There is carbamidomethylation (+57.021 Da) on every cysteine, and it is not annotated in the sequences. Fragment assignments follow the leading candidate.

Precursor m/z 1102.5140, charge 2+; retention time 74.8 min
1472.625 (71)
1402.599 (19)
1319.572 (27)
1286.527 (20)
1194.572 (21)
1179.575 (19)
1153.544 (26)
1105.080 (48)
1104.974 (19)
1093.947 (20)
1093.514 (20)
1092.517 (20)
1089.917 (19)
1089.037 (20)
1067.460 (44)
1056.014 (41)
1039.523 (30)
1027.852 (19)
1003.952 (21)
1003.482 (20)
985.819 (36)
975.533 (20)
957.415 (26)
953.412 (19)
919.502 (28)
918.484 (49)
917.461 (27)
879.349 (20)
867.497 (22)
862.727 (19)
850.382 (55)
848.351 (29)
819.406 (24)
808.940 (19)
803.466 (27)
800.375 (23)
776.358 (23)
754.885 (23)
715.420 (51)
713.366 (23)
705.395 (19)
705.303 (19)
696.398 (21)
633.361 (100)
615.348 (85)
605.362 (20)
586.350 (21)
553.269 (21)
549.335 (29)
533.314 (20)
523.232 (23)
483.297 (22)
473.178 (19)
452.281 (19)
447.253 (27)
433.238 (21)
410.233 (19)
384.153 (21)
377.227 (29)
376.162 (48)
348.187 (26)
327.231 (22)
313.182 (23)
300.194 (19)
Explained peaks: 633.36 -> b6, 615.35 -> b6-H2O, 1472.63 -> y13, 850.38 -> y7, 918.48 -> b9, 376.16 -> y3, 803.47 -> b8, 523.23 -> y4, 1093.51 -> precursor-H2O^2+, 1286.53 -> y11, 975.53 -> b10, 605.36 -> a6, 300.19 -> b3
Candidates:
  VVTVFSVADGYSENNVFYGH: fairly high
Modifications: none
Theoretical neutral mass: 2203.0222 Da
Precursor error: -4.0 ppm
Bond coverage: 9 of 19
Source protein: WD repeat-containing protein 1 (WDR1, O75083)
Residues: 512-531
Species: Homo sapiens
Residues whose order the peaks leave open: V1-T3, V4-S6, Y11-E13, N14-V16, Y18-H20

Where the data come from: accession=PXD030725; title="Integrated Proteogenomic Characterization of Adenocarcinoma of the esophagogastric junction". Sample origin: Homo sapiens. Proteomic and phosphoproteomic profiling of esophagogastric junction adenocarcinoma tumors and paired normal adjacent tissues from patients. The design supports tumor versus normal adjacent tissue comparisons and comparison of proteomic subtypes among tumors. The sample: material: esophagogastric junction tissue. Peptides were produced with trypsin as the protease. Measured on autoflex.